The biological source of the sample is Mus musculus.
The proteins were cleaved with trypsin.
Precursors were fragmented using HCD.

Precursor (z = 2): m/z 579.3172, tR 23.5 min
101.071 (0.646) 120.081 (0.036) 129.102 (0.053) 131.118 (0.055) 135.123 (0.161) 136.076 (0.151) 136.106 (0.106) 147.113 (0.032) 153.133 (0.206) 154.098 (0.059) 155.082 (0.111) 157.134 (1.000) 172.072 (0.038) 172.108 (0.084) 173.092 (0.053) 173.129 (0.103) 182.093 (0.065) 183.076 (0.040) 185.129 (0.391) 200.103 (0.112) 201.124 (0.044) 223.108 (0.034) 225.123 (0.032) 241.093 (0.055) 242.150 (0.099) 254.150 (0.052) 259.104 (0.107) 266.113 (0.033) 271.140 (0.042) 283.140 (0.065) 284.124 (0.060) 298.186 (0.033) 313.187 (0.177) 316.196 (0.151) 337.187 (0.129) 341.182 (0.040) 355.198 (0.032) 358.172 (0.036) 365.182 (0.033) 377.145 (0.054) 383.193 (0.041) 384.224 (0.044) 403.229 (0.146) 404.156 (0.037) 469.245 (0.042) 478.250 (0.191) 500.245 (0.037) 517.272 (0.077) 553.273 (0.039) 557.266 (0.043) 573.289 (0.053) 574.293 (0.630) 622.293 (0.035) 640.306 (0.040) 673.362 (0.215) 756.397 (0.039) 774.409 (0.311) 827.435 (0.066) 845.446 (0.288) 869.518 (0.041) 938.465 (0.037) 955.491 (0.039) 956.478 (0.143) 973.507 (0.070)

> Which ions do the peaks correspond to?
101.071 (imm(Q)); 135.123 (y1-H2O); 136.076 (imm(Y)); 136.106 (y1-NH3); 153.133 (y1); 155.082 (internal-AT-H2O); 157.134 (a2); 172.072 (internal-GN); 172.108 (internal-QA-CO); 173.092 (internal-AT); 173.129 (internal-TV-CO); 185.129 (b2); 200.103 (internal-QA); 201.124 (internal-TV); 241.093 (internal-GNS-H2O); 242.150 (internal-LQ); 259.104 (internal-GNS); 271.140 (internal-VGN); 298.186 (y2-H2O); 313.187 (b3); 316.196 (y2); 337.187 (y6(2+)); 358.172 (internal-VGNS); 384.224 (b4); 403.229 (y3); 478.250 (y9-H2O(2+)); 500.245 (y4-NH3); 517.272 (y4); 557.266 (y5-NH3); 574.293 (y5); 673.362 (y6); 756.397 (y7-H2O); 774.409 (y7); 827.435 (y8-H2O); 845.446 (y8); 955.491 (y9-H2O); 956.478 (y9-NH3); 973.507 (y9)

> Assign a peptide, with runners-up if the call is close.
ALQATVGNSYK[Label:13C(6)]
Chance of being right: 99%

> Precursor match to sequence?
Using the theoretical m/z of 579.3165, one obtains an error of +1.3 ppm.

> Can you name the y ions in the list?
y1, y2, y3, y4, y5, y6, y7, y8 and y9.

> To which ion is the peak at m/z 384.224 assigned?
The peak at m/z 384.224 comes from b4, that is, the first 4 residues (ALQA), charge 1+.